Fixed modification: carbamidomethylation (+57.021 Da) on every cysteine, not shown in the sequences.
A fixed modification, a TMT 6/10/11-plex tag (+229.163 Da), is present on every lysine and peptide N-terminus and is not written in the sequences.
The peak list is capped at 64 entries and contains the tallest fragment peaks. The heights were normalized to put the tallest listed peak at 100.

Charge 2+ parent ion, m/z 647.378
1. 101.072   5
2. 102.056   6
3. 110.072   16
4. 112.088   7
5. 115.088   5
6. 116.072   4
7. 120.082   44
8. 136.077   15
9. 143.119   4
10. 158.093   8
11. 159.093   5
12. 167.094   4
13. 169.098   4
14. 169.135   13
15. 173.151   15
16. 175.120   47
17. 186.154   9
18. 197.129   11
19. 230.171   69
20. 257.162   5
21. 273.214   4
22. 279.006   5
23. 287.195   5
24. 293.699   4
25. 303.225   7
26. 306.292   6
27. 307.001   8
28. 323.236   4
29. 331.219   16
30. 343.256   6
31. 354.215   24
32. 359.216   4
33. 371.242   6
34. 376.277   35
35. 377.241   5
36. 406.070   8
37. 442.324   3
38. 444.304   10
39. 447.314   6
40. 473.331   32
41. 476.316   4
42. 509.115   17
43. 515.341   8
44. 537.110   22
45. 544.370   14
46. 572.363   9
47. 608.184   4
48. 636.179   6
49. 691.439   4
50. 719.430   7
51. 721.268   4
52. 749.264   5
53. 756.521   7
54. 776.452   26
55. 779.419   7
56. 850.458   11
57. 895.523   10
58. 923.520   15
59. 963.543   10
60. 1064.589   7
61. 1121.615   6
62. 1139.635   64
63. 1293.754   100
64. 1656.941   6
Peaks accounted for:
mz,ion
175.120,y1+ +R
371.242,y3+ +PV
779.419,y7+
850.458,y8+ +A
963.543,y9+ +L
331.219,b1+ +T
444.304,b2+ +L
515.341,b3+ +A
572.363,b4+ +G
719.430,b5+ +F
776.452,b6+ +G
923.520,b7+ +F
158.093,y1-NH3+
257.162,y2-NH3+
354.215,y3-NH3+
303.225,a1+
544.370,a4+
691.439,a5+
895.523,a7+
1293.754,parent+
112.088,imm R-NH3
120.082,imm F
230.171,intact tag
Ranking:
1. TLAGFGFPVR	0.99
Chemical formula: C59[13C]4H97N14[15N]O14; Matched intensity: 54%; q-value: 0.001; From protein: D-3-Phosphoglycerate dehydrogenase (H16_A0185, Q0KF84); Protein positions: 155-164; Organism: Cupriavidus necator; Precursor neutral mass: 1292.741 Da; Residues the ladder does not order: P8-V9

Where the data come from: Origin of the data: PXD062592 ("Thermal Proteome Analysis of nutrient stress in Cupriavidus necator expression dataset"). Taxon: Cupriavidus necator H16. Recorded for this sample: strain: H16; material: cells. Digestion of the proteins employed trypsin. The experiment used Q Exactive as its mass spectrometer. Where isotope peaks gave a fragment's charge, it was converted to its singly charged m/z.